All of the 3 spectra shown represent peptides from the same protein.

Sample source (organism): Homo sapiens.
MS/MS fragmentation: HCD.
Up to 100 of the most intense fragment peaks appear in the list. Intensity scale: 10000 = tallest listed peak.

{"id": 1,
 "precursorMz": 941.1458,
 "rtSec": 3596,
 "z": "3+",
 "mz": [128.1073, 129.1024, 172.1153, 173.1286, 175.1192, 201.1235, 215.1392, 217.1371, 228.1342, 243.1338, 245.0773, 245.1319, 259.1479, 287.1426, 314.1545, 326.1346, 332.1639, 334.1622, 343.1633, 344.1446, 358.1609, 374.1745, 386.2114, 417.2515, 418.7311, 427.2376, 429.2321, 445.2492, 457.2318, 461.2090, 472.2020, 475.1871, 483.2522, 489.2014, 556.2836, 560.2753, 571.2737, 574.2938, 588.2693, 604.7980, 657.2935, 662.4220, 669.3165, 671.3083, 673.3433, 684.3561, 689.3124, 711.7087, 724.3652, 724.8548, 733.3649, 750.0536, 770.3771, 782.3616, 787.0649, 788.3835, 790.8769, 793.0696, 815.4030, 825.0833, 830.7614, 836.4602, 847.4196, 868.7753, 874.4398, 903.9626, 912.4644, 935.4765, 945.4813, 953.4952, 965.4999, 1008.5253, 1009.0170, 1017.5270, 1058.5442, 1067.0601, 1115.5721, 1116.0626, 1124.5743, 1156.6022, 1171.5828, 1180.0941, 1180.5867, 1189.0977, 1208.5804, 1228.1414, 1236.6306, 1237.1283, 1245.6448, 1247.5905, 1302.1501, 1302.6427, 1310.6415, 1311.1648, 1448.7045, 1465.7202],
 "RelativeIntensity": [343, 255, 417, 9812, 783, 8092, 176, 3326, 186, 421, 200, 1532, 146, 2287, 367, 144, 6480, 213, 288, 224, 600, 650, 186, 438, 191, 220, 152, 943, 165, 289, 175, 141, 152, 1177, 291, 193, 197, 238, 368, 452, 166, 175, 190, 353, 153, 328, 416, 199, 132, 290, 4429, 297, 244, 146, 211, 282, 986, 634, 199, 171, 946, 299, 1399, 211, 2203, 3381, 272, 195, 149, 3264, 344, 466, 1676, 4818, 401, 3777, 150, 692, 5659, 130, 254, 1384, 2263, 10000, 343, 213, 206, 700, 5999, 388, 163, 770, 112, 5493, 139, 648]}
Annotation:
175.1192 y1 +R
836.4602 y6
418.7311 y6++
965.4999 y7 +E
483.2522 y7++
1208.5804 y9 +NE
604.7980 y9++
669.3165 y10++ +E
1465.7202 y11 +K
733.3649 y11++
790.8769 y12++ +D
847.4196 y13++ +L
903.9626 y14++ +L
953.4952 y15++ +V
1017.5270 y16++ +Q
1067.0601 y17++ +V
1124.5743 y18++ +D
1245.6448 y20++ +IE
830.7614 y20+++
1311.1648 y21++ +M
874.4398 y21+++
201.1235 b2 +SI
332.1639 b3 +M
445.2492 b4 +I
574.2938 b5 +E
689.3124 b6 +D
788.3835 b7 +V
1189.0977 b20++
1448.7045 y11-NH3
724.3652 y11-H2O++
724.8548 y11-NH3++
782.3616 y12-NH3++
1008.5253 y16-H2O++
1009.0170 y16-NH3++
1058.5442 y17-NH3++
1116.0626 y18-NH3++
1236.6306 y20-H2O++
1237.1283 y20-NH3++
1302.1501 y21-H2O++
1302.6427 y21-NH3++
314.1545 b3-H2O
427.2376 b4-H2O
556.2836 b5-H2O
671.3083 b6-H2O
770.3771 b7-H2O
1180.0941 b20-H2O++
1180.5867 b20-NH3++
173.1286 a2
417.2515 a4
935.4765 prec-NH3+++
215.1392 int. IE-CO
217.1371 int. IM-CO
228.1342 int. VQ
243.1338 int. IE
245.0773 int. ED
245.1319 int. IM
326.1346 int. EDV-H2O
343.1633 int. DVQ
344.1446 int. EDV
358.1609 int. IED
374.1745 int. MIE
457.2318 int. IEDV
472.2020 int. EDVQ
489.2014 int. MIED
ID: SIMIEDVQVLLDKENEEMLFNRR
Est. probability: 0.99

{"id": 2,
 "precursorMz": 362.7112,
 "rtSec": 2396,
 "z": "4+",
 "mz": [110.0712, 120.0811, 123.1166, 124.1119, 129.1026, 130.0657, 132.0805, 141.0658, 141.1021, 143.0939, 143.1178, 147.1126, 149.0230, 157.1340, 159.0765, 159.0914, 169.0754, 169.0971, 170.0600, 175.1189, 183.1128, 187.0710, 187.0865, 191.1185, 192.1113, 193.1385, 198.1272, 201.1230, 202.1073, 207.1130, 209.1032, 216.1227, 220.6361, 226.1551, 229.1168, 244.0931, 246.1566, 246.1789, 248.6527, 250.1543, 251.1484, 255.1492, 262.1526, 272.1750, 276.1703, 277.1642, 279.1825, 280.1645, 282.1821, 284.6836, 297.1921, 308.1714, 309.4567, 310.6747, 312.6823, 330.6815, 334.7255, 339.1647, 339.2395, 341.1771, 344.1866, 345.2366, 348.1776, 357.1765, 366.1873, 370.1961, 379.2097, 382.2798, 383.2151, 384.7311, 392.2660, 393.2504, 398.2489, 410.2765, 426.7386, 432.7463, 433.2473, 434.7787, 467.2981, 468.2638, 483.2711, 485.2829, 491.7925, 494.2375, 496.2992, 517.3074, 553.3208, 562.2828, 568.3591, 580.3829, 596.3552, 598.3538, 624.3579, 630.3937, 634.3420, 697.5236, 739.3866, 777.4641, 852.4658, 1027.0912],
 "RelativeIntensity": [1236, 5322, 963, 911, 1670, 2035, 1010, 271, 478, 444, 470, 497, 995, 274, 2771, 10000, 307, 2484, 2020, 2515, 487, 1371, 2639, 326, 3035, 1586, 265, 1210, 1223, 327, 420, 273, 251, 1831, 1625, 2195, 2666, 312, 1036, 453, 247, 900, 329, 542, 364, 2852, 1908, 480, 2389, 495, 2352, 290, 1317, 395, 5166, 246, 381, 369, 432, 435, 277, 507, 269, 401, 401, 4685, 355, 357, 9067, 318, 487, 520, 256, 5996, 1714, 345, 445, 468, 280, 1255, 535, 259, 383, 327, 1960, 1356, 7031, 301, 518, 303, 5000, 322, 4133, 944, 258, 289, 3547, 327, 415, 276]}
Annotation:
175.1189 y1 +R
246.1566 y2 +A
383.2151 y3 +H
192.1113 y3++
496.2992 y4 +I
248.6527 y4++
553.3208 y5 +G
277.1642 y5++
624.3579 y6 +A
312.6823 y6++
739.3866 y7 +D
370.1961 y7++
852.4658 y8 +L
426.7386 y8++
226.1551 b2 +KP
297.1921 b3 +A
410.2765 b4 +I
596.3552 b5 +W
366.1873 y3-NH3
279.1825 b3-H2O
280.1645 b3-NH3
392.2660 b4-H2O
393.2504 b4-NH3
382.2798 a4
568.3591 a5
141.1021 int. PA-CO
159.0765 int. DA-CO
169.0971 int. PA
187.0710 int. DA
201.1230 int. LD-CO
209.1032 int. HA
229.1168 int. LD
244.0931 int. DAG
251.1484 int. IH
282.1821 int. PAI
308.1714 int. GIH
357.1765 int. LDAG
379.2097 int. AGIH
468.2638 int. PAIW
110.0712 imm(H)
159.0914 imm(W)
ID: KPAIWLDAGIHAR
Est. probability: 0.99

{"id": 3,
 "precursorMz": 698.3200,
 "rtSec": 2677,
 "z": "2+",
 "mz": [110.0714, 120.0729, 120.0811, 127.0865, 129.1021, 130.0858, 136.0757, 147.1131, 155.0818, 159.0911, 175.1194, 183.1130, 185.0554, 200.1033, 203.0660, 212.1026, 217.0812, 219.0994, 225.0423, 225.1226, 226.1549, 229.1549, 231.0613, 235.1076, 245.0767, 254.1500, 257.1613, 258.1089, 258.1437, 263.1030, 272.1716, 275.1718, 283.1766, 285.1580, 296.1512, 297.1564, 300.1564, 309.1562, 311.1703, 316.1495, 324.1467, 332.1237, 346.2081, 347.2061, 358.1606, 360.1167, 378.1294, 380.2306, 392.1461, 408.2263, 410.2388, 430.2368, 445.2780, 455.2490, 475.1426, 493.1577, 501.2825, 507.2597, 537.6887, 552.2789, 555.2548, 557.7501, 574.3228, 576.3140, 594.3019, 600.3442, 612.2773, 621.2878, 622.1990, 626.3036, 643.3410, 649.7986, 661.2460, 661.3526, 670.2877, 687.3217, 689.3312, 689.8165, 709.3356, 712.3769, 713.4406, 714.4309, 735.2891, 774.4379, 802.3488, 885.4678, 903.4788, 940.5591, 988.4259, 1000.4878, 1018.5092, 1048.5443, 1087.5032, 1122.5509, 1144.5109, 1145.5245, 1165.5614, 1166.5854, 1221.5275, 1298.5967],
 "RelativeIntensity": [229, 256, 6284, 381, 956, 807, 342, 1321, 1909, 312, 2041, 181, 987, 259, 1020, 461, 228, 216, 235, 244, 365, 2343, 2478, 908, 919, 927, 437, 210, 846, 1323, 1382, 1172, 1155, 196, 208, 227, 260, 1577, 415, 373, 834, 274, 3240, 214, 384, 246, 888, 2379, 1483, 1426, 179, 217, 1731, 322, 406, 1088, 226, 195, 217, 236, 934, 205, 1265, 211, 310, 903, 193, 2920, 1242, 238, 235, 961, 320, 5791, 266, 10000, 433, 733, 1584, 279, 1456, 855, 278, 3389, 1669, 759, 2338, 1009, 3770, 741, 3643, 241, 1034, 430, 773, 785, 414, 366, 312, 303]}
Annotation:
147.1131 y1 +K
275.1718 y2 +Q
346.2081 y3 +A
445.2780 y4 +V
574.3228 y5 +E
661.3526 y6 +S
774.4379 y7 +L
903.4788 y8 +E
1018.5092 y9 +D
231.0613 b2 +DD
378.1294 b3 +F
493.1577 b4 +D
622.1990 b5 +E
735.2891 b6 +L
129.1021 y1-H2O
130.0858 y1-NH3
257.1613 y2-H2O
258.1437 y2-NH3
643.3410 y6-H2O
885.4678 y8-H2O
1000.4878 y9-H2O
360.1167 b3-H2O
475.1426 b4-H2O
203.0660 a2
300.1564 int. EVA
316.1495 int. SEV
358.1606 int. DEL
392.1461 int. FDE
120.0811 imm(F)
ID: DDFDELSEVAQK
Est. probability: 0.99

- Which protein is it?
  Carboxypeptidase A2 (CPA2, P48052).

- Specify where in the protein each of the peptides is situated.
  SIMIEDVQVLLDKENEEMLFNRR (89-111), KPAIWLDAGIHAR (169-181), DDFDELSEVAQK (324-335).

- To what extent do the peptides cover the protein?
  In residues: 48 of 419, or 11%.